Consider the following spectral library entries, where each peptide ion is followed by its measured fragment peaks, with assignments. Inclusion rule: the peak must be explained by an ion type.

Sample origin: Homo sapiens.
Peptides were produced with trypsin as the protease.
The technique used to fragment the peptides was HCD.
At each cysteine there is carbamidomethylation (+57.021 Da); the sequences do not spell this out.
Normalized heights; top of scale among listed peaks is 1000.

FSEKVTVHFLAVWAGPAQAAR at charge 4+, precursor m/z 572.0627
110.07 123 (immonium H)
120.08 212 (immonium F)
127.09 161 (internal-GP-CO)
141.10 191 (internal-PA-CO)
155.08 165 (internal-GP)
159.09 656 (immonium W)
169.10 164 (internal-PA)
175.12 247 (y(1)+)
207.11 92 (a(2)+)
226.12 88 (internal-AGP)
246.16 117 (y(2)+)
297.16 133 (internal-PAQ)
298.66 91 (y(6)-NH3++)
307.18 903 (y(6)++)
317.19 415 (y(3)+)
335.69 236 (y(7)++)
427.24 120 (y(4)-H2O+)
428.23 185 (y(4)-NH3+)
445.25 895 (y(4)+)
464.75 169 (b(8)++)
516.29 885 (y(5)+)
538.28 228 (b(9)++)
591.32 97 (b(5)+)
594.82 178 (b(10)++)
595.33 199 (b(10)++ isotope)
613.34 1000 (y(6)+)
621.34 92 (b(11)-H2O++)
630.34 561 (b(11)++)
670.36 762 (y(7)+)
679.88 330 (b(12)++)
741.40 196 (y(8)+)
773.42 105 (b(7)-H2O+)
Certainty: 0.99

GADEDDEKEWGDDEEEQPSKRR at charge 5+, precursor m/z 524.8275
129.07 426 (b(2)+)
159.09 493 (immonium W)
175.12 405 (y(1)+)
217.08 515 (internal-DE-CO)
231.06 115 (internal-DD)
244.09 176 (b(3)+)
245.08 443 (internal-DE)
313.69 116 (y(5)-NH3++)
322.20 377 (y(5)++)
360.10 117 (internal-DED)
377.23 110 (y(6)-H2O++)
377.72 117 (y(6)-NH3++)
386.23 259 (y(6)++)
441.75 185 (y(7)-H2O++)
450.75 793 (y(7)++)
506.27 331 (y(8)-H2O++)
515.27 1000 (y(8)++)
570.79 298 (y(9)-H2O++)
579.80 446 (y(9)++)
626.38 141 (y(5)-NH3+)
637.31 427 (y(10)++)
723.34 296 (y(12)++)
750.00 96 (y(18)+++)
816.38 189 (y(13)++)
816.88 222 (y(13)++ isotope)
880.90 107 (y(14)++)
989.37 113 (b(9)+)
Certainty: 0.99